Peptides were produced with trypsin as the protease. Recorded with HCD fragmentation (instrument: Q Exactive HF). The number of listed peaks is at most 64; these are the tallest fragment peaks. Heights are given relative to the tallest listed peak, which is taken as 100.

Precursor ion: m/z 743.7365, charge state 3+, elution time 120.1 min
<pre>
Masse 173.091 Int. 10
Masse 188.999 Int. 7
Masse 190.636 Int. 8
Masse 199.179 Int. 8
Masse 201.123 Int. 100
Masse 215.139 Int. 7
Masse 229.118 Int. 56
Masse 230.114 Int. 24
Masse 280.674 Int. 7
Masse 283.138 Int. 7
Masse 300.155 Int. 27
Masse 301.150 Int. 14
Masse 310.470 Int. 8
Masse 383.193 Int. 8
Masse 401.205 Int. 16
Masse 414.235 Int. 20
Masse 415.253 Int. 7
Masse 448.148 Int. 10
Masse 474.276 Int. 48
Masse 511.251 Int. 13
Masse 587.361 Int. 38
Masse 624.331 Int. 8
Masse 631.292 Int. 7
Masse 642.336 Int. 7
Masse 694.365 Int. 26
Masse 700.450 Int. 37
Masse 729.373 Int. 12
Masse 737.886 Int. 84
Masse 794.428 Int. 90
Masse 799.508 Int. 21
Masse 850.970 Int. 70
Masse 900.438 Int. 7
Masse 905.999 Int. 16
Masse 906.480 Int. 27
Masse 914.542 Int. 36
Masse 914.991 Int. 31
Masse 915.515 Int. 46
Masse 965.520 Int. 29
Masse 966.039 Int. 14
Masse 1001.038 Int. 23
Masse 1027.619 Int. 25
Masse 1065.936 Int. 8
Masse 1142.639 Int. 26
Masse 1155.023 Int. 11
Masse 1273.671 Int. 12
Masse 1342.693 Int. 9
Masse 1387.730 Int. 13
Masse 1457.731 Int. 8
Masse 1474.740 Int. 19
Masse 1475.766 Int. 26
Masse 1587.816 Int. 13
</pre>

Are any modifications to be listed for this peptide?
Modifications to report: none.

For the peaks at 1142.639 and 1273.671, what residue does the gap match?
Observed 131.032, residue mass 131.040, matched to methionine (M).

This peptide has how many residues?
It contains 21 residues.

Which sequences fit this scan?
DIATQLISNMDIDVILGGGRK [0.99]

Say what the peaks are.
173.091 (internal AT), 201.123 (a(2)), 229.118 (b(2)), 230.114 (internal TQ), 283.138 (internal ATQ-H2O), 300.155 (b(3)), 301.150 (internal ATQ), 383.193 (b(4)-H2O), 401.205 (b(4)), 414.235 (internal IATQ), 448.148 (internal SNMD), 474.276 (y(5)), 511.251 (b(5)-H2O), 587.361 (y(6)), 624.331 (b(6)-H2O), 642.336 (b(6)), 694.365 (y(13)^2), 700.450 (y(7)), 729.373 (y(14)-NH3^2), 737.886 (y(14)^2), 794.428 (y(15)^2), 799.508 (y(8)), 850.970 (y(16)^2), 905.999 (y(17)-H2O^2), 906.480 (y(17)-NH3^2), 914.542 (y(9)), 914.991 (y(17)^2), 965.520 (y(18)^2), 1001.038 (y(19)^2), 1027.619 (y(10)), 1142.639 (y(11)), 1273.671 (y(12)), 1387.730 (y(13)), 1457.731 (y(14)-NH3), 1474.740 (y(14))

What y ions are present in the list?
y5, y6, y7, y8, y9, y10, y11, y12, y13, y14, y15, y16, y17, y18 and y19.